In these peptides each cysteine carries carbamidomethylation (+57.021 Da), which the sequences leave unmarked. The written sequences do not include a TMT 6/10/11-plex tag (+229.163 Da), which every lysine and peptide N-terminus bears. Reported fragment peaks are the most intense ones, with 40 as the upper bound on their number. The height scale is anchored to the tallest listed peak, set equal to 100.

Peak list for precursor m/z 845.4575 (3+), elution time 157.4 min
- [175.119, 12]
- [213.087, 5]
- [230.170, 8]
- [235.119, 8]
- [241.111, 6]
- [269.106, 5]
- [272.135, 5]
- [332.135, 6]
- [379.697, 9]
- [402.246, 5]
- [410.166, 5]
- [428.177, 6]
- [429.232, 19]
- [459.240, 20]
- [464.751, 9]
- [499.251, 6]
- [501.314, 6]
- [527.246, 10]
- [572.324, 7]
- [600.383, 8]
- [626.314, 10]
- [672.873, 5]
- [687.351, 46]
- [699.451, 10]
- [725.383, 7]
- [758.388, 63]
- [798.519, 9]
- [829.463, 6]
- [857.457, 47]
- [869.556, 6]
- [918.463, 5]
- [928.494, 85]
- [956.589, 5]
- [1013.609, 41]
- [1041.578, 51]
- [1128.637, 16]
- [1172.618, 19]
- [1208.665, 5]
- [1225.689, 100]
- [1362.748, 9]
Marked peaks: 175.119 [y1]; 213.087 [int(PD)]; 230.170 [whole tag]; 235.119 [int(HP)]; 241.111 [int(MH-CO)]; 269.106 [int(MH)]; 272.135 [y2-NH3]; 402.246 [y3]; 428.177 [int(PDGSA)]; 459.240 [b2]; 501.314 [y4]; 527.246 [int(PDGSAV)]; 572.324 [b3]; 600.383 [y5]; 672.873 [y13-H2O++]; 687.351 [b4]; 699.451 [y6]; 758.388 [b5]; 798.519 [y7]; 829.463 [a6]; 857.457 [b6]; 869.556 [y8]; 918.463 [b16++]; 928.494 [b7]; 956.589 [y9]; 1013.609 [y10]; 1041.578 [b8]; 1128.637 [y11]; 1172.618 [b9]; 1208.665 [y12-NH3]; 1225.689 [y12]; 1362.748 [y13]
Candidates, best first: {"NDLDAVALMHPDGSAVVVVLNR": "99%"}
Monoisotopic mass: 2533.3525 Da
Error: -0.7 ppm
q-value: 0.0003
Protein: Lysosomal acid glucosylceramidase (GBA1, P04062)
Protein positions: 481-502
Taxon: Homo sapiens
Order taken from the database: N1-D2, L20-N21

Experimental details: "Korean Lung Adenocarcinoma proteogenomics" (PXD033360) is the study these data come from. In terms of species, the sample is from Homo sapiens. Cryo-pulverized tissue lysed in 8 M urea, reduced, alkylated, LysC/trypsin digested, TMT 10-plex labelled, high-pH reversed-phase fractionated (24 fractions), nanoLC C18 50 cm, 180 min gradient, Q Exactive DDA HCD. Recorded for this sample: material: lung tissue; clinical group: never-smoker lung adenocarcinoma without EGFR or ALK alteration; extract: tryptic peptides, high-pH reversed-phase fraction, global proteome; fraction: 10. The digestion used trypsin. For these measurements the instrument was Q Exactive and fragmentation was done by HCD.